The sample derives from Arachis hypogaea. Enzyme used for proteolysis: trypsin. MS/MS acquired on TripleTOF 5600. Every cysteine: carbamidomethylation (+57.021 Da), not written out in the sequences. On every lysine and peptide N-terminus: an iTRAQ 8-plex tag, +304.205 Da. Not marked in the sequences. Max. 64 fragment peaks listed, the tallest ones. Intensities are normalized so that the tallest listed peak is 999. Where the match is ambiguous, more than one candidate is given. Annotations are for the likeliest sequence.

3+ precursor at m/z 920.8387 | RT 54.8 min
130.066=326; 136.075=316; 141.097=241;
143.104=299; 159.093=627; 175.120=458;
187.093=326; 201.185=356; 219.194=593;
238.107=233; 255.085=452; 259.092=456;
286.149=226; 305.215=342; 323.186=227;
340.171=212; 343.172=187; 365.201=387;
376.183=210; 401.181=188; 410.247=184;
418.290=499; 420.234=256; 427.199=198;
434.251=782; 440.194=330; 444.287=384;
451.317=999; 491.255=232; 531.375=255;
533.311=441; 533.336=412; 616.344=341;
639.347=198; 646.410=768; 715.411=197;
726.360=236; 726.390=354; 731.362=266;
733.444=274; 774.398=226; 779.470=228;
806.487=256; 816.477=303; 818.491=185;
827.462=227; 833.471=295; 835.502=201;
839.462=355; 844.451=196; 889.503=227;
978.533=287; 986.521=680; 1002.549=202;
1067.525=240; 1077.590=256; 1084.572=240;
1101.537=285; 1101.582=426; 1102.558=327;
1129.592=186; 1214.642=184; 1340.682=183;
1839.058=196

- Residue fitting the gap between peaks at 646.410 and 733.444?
  Measured gap 87.034 versus residue mass 87.032: a match to serine (S).

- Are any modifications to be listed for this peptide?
  No, nothing to report.

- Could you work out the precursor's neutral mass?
  Multiplying (m/z − 1.00728) by 3 gives a neutral mass of 2759.494 Da.

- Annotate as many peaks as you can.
  y1 = 175.120 | y5 = 639.347 | y6 = 726.390 | y7 = 839.462 | y7^2+ = 420.234 | y8 = 986.521 | y9 = 1101.537 | y10 = 1214.642 | b1 = 434.251 | b3 = 646.410 | b4 = 733.444 | b7 = 1077.590 | b5-18 = 816.477 | b6-18 = 1002.549 | immonium Y = 136.075 | immonium W = 159.093 | whole tag = 305.215

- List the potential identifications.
  EVISTWGLQNNIDFLSLSYTR
Confidence in the match: high
Other possibilities: -

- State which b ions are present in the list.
  b1, b3, b4 and b7.